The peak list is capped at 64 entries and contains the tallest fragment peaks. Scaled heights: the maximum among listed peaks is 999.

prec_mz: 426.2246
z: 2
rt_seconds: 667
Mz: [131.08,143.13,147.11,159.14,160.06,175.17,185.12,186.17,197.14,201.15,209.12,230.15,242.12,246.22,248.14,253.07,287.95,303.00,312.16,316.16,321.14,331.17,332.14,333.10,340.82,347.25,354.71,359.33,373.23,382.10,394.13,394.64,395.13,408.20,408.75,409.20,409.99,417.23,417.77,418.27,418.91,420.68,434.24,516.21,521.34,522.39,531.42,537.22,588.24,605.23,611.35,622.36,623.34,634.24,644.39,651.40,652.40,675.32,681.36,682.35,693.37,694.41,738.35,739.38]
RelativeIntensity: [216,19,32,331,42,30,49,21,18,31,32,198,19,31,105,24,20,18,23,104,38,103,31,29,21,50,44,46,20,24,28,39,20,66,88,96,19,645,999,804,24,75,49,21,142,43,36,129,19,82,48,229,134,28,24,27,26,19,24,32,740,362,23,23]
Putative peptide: SAATSLSSK, secure
Theoretical neutral mass: 850.4396 Da | Precursor mass error: -5.8 ppm | Matched intensity: 58% | Bonds covered: 6 of 8 | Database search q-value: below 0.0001 | Measured neutral mass: 850.435 Da | Residues the ladder does not order: S1-A2
Peak labels: 131.08 a2, 147.11 y1, 159.14 b2, 230.15 b3, 321.14 y3, 331.17 b4, 347.25 y7++, 417.23 precursor-H2O++, 418.27 b5, 434.24 y4, 521.34 y5, 522.39 y5 iso1, 531.42 b6, 622.36 y6, 693.37 y7, 694.41 y7 iso1

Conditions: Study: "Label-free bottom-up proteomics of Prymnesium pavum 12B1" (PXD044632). This sample is of Prymnesium parvum origin. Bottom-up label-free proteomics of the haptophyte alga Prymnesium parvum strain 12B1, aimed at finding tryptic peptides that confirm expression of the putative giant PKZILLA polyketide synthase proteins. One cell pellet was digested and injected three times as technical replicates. Recorded for this sample: strain: 12B1; material: lyophilized cell pellet; extract: tryptic peptides (urea/SDS lysate). Protease for the digest: trypsin. Instrument: Orbitrap Fusion, CID. Fragment masses are of low resolution, good to about 0.5 m/z.